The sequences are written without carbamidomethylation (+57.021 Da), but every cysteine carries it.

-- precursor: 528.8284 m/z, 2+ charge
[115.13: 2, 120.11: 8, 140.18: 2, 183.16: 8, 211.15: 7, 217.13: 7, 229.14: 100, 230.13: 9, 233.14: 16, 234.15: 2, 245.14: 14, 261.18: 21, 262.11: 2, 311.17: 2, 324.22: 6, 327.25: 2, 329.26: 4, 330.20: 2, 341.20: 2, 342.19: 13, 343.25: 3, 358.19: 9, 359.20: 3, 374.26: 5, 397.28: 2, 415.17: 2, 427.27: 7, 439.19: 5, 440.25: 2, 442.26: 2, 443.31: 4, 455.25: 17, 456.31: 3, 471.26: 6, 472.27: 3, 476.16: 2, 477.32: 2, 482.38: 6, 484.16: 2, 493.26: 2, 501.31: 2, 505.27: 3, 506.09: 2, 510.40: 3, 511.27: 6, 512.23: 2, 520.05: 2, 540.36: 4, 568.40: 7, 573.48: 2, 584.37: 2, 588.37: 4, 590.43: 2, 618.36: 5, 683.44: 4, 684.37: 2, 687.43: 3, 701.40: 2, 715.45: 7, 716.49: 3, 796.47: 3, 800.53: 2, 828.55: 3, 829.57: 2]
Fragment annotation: 229.14 -> y2 +PL, 342.19 -> y3 +L, 439.19 -> y4 +P, 683.44 -> y6 +PF, 796.47 -> y7 +L, 261.18 -> b2 +LF, 374.26 -> b3 +L, 471.26 -> b4 +P, 618.36 -> b5 +F, 715.45 -> b6 +P, 828.55 -> b7 +L, 211.15 -> y2-18, 324.22 -> y3-18, 233.14 -> a2, 443.31 -> a4, 687.43 -> a6, 800.53 -> a7, 120.11 -> imm. F, 684.37 -> y6 isotope, 716.49 -> b6 isotope, 829.57 -> b7 isotope
Assignment: LFLPFPLPL
Estimated confidence: 99%
PTMs: none | Monoisotopic mass: 1055.6419 Da | Precursor mass error: +0.3 ppm | Cleavages seen: 6 of 8 | Protein match: NADH dehydrogenase [ubiquinone] 1 alpha subcomplex subunit 9, mitochondrial (NDUFA9, Q16795) | Position in protein: 287-295 | Neutral mass: 1055.642 Da | Peptide ends: one end was not made by the enzyme | Residues whose order the peaks leave open: L1-F2, P8-L9

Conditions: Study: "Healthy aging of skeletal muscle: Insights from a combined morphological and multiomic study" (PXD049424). Derived from Homo sapiens. The sample: material: skeletal muscle biopsy; clinical group: healthy (no neuromuscular disorder); extract: whole tissue protein lysate, tryptic digest. The proteins were cleaved with trypsin. Spectra were acquired by HCD fragmentation; the instrument was Orbitrap Fusion Lumos. Fragment masses are of low resolution, good to about 0.5 m/z.